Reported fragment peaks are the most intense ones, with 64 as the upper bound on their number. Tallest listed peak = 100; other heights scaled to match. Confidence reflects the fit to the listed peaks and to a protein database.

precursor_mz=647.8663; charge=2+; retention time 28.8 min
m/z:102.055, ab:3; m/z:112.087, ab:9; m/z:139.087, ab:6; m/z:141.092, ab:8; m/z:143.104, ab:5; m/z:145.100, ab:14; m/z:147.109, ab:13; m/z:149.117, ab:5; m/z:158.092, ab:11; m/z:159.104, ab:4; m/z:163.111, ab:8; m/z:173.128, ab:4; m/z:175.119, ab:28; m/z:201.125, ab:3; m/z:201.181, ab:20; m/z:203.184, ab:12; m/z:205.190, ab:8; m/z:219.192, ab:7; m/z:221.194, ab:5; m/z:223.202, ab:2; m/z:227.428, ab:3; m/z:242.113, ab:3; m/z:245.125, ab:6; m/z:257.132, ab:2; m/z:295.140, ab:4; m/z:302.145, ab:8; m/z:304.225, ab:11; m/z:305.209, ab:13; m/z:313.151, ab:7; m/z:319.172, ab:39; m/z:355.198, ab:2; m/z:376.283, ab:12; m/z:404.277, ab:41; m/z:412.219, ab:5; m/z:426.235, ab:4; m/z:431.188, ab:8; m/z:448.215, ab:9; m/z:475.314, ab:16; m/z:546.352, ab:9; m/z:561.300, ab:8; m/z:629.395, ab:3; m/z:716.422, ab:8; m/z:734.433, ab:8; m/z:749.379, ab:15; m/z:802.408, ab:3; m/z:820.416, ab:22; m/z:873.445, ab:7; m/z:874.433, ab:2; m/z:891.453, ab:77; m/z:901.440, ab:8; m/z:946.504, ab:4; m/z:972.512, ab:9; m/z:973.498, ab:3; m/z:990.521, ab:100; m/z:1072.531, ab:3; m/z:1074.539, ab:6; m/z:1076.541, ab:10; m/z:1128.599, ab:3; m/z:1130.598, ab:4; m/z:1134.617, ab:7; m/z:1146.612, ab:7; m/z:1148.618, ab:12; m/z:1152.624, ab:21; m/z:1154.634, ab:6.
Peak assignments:
175.119 → y1 +R
319.172 → y3 +GS
448.215 → y4 +E
561.300 → y5 +I
749.379 → y7 +TS
820.416 → y8 +A
891.453 → y9 +A
404.277 → b1 +[iTRAQ8plex]-V
475.314 → b2 +A
546.352 → b3 +A
734.433 → b5 +TS
158.092 → y1-NH3
245.125 → y2-NH3
302.145 → y3-NH3
431.188 → y4-NH3
802.408 → y8-H2O
873.445 → y9-H2O
874.433 → y9-NH3
629.395 → b4-H2O
716.422 → b5-H2O
376.283 → a1
173.128 → int(SI-CO)
201.125 → int(SI)
102.055 → imm(E)
112.087 → imm(R-NH3)
Proposed peptide: [iTRAQ8plex]-VAATSIEGSR - confident
PTMs: an iTRAQ 8-plex tag on the N-terminus
Monoisotopic mass: 1293.7195 Da
Precursor error: -1.1 ppm
Share of listed intensity explained: 49%
Cleavages seen: 7 of 9
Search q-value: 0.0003

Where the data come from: The origin of the sample is Capra hircus. Recorded for this sample: strain: Anhui white goat; material: ovary; itraq mix: prepubertal and pubertal ovaries. Enzyme: trypsin. Mass spectrometer used: Q Exactive HF.